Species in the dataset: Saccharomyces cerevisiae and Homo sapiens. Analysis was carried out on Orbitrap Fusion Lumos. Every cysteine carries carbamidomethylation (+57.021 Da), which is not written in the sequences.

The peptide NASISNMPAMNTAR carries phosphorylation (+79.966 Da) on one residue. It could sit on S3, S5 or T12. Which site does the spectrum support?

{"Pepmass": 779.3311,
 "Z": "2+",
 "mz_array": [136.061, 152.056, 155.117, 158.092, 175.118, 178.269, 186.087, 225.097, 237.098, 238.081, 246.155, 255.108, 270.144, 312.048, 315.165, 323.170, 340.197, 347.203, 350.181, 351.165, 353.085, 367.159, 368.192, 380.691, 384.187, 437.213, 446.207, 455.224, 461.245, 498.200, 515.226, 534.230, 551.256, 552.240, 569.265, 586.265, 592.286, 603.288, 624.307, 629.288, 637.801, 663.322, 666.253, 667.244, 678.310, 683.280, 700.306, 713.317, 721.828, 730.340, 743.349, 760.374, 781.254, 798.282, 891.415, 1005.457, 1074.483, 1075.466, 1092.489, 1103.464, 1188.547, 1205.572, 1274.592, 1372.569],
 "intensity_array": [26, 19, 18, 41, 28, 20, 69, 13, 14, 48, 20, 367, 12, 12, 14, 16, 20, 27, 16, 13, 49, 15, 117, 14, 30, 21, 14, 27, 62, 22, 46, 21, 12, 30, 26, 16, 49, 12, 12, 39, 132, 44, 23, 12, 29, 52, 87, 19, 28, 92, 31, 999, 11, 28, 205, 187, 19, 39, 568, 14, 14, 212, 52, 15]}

The assignment to S3 agrees with b3 at 353.085, y10 at 1092.489 and y11 at 1205.572, while the assignment to S5 does not. Looking at y7 at 760.374, y10 at 1092.489 and y11 at 1205.572, the match is with S3, not with T12. Site: S3. Peptide: NAS[+79.9663]ISNMPAMNTAR.

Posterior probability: 99%
Interpreted peaks:
158.092 a2
175.118 y1
186.087 b2
246.155 y2
255.108 b3-H3PO4
315.165 int ISN
347.203 y3
353.085 b3
368.192 b4-H3PO4
380.691 y7++
446.207 y8++
455.224 b5-H3PO4
461.245 y4
515.226 int PAMNT
569.265 b6-H3PO4
586.265 int PAMNTA
592.286 y5
603.288 y11++
637.801 y12-H3PO4++
663.322 y6
667.244 b6
700.306 b7-H3PO4
730.340 precursor-H3PO4++
743.349 y7-NH3
760.374 y7
781.254 b7-NH3
798.282 b7
891.415 y8
1005.457 y9
1074.483 y10-H2O
1075.466 y10-NH3
1092.489 y10
1188.547 y11-NH3
1205.572 y11
1274.592 y12-H3PO4
1372.569 y12